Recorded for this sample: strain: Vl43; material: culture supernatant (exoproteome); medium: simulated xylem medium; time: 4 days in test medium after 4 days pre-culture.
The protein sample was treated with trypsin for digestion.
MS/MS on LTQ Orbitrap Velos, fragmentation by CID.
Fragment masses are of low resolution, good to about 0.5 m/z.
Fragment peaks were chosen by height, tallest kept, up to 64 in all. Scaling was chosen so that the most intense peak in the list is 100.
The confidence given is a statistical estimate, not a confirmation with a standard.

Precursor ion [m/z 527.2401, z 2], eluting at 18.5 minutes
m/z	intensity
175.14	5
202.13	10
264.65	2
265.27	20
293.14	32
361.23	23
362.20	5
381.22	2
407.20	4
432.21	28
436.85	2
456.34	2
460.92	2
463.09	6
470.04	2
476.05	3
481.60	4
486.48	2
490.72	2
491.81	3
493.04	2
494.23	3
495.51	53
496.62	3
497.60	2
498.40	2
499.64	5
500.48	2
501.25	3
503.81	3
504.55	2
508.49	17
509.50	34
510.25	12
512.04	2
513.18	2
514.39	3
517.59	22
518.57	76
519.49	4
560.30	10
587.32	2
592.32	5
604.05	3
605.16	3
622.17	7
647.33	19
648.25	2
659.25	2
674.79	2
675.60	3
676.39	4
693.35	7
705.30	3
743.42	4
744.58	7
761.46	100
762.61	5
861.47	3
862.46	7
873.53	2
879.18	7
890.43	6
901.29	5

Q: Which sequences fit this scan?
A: YENSQAWR [0.99]

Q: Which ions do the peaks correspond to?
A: 761.46 y6+; 518.57 p-H2O++; 293.14 b2+; 432.21 y3+; 361.23 y2+; 265.27 a2+; 647.33 y5+; 560.30 y4+; 693.35 b6+; 622.17 b5+; 890.43 y7+; 362.20 y2+ isotope; 762.61 y6+ isotope; 175.14 y1+; 407.20 b3+; 743.42 y6-H2O+; 494.23 b4+; 605.16 b5-NH3+; 648.25 y5+ isotope

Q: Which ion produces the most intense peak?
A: m/z 761.46 represents y6+, namely the last 6 residues (NSQAWR), charge 1+.

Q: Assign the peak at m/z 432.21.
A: mz=432.21; ion=y3+; description=the last 3 residues (AWR), charge 1+

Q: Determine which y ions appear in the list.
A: y1, y2, y3, y4, y5, y6 and y7.